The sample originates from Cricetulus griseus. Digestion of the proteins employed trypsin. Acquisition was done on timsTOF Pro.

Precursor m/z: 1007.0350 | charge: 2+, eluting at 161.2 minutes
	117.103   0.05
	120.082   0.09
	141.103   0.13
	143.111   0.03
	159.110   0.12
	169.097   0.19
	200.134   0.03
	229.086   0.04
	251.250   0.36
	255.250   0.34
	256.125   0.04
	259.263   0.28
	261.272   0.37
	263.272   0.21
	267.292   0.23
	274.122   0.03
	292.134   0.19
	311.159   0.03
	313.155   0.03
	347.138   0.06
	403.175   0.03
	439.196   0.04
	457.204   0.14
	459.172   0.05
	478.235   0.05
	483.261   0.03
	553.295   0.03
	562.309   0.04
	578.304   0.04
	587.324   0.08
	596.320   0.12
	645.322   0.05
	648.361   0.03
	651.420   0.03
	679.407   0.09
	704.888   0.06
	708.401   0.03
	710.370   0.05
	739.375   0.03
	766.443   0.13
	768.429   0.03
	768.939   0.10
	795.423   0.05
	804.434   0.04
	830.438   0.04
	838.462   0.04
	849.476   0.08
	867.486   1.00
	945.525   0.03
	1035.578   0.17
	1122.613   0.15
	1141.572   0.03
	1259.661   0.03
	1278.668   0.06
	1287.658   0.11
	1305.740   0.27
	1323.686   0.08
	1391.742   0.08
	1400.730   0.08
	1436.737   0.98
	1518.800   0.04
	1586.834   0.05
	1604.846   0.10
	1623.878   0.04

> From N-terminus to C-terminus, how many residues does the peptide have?
Residue count: 16.

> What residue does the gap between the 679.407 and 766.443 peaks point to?
The residue mass of serine (S) is 87.032, which matches the gap of 87.036.

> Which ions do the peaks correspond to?
292.134 y2 +C(cam)L
478.235 y4 +SV
804.434 y7 +NIV
679.407 b3 +(tmtpro)-LNF
766.443 b4 +S
867.486 b5 +T
1035.578 b7 +PA
1122.613 b8 +S
1323.686 b10 +SN
274.122 y2-H2O
849.476 b5-H2O
1518.800 b12-NH3
1604.846 b13-H2O
651.420 a3
347.138 int. SVC(cam)
457.204 int. PASSN
120.082 immonium F

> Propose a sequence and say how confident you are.
(tmtpro)-LNFSTPASSNIVSVC(cam)L [secure, 99%]

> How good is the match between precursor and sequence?
m/z calculated: 1007.0359. Resulting error: -0.9 ppm.

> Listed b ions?
b3, b4, b5, b7, b8 and b10.